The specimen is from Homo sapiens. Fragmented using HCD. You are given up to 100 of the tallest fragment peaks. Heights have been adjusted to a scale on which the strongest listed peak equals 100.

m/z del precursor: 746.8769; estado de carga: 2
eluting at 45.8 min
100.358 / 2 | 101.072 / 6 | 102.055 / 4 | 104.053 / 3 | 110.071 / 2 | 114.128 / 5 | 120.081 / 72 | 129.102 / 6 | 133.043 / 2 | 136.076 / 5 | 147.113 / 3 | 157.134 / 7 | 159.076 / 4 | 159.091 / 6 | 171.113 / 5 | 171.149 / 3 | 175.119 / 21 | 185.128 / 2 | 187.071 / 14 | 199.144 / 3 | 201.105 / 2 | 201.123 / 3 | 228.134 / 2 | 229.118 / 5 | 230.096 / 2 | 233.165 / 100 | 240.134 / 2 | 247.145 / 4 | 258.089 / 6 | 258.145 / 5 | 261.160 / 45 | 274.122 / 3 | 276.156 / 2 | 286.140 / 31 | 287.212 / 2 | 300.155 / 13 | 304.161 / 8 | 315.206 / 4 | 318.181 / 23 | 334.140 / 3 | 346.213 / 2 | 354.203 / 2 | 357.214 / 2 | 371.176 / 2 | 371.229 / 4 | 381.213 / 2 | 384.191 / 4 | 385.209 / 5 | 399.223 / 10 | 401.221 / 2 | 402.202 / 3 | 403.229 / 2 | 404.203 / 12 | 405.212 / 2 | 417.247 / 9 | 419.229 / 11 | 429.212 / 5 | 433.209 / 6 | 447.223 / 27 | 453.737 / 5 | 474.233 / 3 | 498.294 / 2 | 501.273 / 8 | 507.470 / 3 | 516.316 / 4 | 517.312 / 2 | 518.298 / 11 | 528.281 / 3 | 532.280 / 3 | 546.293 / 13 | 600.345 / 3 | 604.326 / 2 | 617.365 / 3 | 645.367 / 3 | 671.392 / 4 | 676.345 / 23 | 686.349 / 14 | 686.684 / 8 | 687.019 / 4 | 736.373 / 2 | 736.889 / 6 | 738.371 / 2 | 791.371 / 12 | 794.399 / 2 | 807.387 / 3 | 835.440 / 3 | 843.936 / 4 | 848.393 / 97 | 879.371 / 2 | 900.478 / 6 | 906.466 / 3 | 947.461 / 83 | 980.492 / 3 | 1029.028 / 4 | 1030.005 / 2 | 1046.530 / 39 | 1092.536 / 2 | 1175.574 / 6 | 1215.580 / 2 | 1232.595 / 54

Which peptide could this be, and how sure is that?
FLGEVVGDC(cam)VLER
Match probability: 99%

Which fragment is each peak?
E immonium = 102.06; F immonium = 120.08; C(cam) immonium = 133.04; int GE-CO = 159.08; int LG = 171.11; int VV-CO = 171.15; y1 = 175.12; int GE = 187.07; int VV = 199.14; int EV-CO = 201.12; int EV = 229.12; a2 = 233.17; b2 = 261.16; int GEV = 286.14; int LGE = 300.16; y2 = 304.16; b3 = 318.18; int GEVV = 385.21; int LGEV = 399.22; y3 = 417.25; a4 = 419.23; b4-H2O = 429.21; b4 = 447.22; y8++ = 474.23; y4 = 516.32; a5 = 518.30; b5-H2O = 528.28; b5 = 546.29; y5 = 676.35; y6 = 791.37; y7 = 848.39; y8 = 947.46; y9 = 1046.53; y10 = 1175.57; y11 = 1232.60

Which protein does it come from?
Prolyl hydroxylase EGLN3 (EGLN3, Q9H6Z9), residues 34 to 46.

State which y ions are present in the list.
y1, y2, y3, y4, y5, y6, y7, y8, y9, y10 and y11.

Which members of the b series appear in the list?
b2, b3, b4 and b5.